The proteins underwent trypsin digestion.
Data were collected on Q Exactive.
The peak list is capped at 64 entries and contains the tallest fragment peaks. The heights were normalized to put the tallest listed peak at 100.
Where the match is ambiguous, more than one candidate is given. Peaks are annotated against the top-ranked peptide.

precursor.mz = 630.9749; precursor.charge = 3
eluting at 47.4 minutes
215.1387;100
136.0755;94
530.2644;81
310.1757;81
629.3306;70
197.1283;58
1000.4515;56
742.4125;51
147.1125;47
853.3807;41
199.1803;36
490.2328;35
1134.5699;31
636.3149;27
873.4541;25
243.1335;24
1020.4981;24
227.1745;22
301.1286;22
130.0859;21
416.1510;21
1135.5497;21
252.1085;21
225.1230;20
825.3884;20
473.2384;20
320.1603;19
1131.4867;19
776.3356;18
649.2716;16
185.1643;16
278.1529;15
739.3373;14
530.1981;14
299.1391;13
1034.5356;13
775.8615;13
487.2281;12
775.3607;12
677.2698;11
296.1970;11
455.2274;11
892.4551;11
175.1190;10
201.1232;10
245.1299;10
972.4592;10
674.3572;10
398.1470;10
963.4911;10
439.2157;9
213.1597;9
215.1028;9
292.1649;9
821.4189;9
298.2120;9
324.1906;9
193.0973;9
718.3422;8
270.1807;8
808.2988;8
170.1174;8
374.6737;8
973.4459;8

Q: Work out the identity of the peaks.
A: 215.1387 a2, 136.0755 imm Y, 530.2644 y4, 310.1757 y2, 629.3306 y5, 1000.4515 b8-18, 742.4125 y6, 147.1125 y1, 853.3807 b7-18, 1134.5699 y9, 636.3149 y10(2+), 873.4541 y7, 243.1335 b2, 301.1286 internal YH, 130.0859 y1-17, 252.1085 internal HN, 225.1230 b2-18, 473.2384 y3, 320.1603 internal VGY, 1131.4867 b9-18, 185.1643 internal LV-28, 739.3373 b6-18, 530.1981 internal DYHN, 775.8615 y12(2+) iso1, 775.3607 y12(2+), 455.2274 y3-18, 245.1299 internal ML, 439.2157 b4-18, 213.1597 internal LV, 215.1028 internal VD, 292.1649 y2-18, 324.1906 b3-18, 270.1807 internal LVG

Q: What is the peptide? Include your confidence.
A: ELVDYHNFMLVGYYK
Estimated probability: 99%

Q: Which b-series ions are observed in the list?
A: b2.

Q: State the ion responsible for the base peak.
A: The signal at m/z 215.1387 is annotated a2: the first 2 residues (EL), charge 1+, minus CO.

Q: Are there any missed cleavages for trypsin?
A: No missed sites.

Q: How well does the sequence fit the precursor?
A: theoretical_mz=630.9747; error=+0.4 ppm.